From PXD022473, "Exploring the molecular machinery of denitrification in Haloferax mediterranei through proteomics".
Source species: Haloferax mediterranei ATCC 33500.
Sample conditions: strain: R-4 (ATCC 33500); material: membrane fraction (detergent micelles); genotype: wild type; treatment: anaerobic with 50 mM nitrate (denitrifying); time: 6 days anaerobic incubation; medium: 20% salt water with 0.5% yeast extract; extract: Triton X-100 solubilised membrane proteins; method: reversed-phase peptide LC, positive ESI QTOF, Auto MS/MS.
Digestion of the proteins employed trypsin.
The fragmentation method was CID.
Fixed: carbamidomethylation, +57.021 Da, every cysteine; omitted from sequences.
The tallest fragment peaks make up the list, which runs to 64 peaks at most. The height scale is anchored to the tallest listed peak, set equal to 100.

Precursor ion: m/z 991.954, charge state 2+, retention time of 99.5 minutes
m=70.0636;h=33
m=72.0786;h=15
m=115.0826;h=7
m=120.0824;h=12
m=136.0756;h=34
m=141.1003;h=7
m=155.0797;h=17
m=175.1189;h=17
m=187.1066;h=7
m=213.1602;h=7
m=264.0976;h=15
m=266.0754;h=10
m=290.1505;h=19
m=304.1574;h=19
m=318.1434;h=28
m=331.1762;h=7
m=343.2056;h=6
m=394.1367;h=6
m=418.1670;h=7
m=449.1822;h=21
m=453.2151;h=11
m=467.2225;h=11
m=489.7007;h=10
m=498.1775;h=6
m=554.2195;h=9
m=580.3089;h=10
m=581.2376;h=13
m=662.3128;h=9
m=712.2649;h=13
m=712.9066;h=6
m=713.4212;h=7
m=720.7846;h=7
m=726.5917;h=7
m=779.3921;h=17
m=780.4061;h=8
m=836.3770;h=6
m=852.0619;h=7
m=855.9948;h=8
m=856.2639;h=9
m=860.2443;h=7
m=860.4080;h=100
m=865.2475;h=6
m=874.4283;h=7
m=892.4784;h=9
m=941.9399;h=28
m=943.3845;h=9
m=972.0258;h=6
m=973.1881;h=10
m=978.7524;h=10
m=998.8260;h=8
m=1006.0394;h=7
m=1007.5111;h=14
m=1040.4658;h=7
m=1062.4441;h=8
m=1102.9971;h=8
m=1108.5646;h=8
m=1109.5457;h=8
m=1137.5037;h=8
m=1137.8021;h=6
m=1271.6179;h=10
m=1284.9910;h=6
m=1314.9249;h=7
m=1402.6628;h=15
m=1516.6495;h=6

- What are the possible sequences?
  [Carbamyl]-GYPGYMYTDLAQLYER
Estimated probability: 0.90

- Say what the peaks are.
  imm(P) = 70.0636 | imm(Y) = 136.0756 | int(PG) = 155.0797 | y1 = 175.1189 | b2 = 264.0976 | y2 = 304.1574 | int(YPG) = 318.1434 | b4 = 418.1670 | int(PGYM) = 449.1822 | y3 = 467.2225 | y4 = 580.3089 | b5 = 581.2376 | b6 = 712.2649 | y6 = 779.3921 | y14++ = 860.4080 | y7 = 892.4784 | y15++ = 941.9399 | y8 = 1007.5111 | y9 = 1108.5646 | y10 = 1271.6179 | y11 = 1402.6628 | b13 = 1516.6495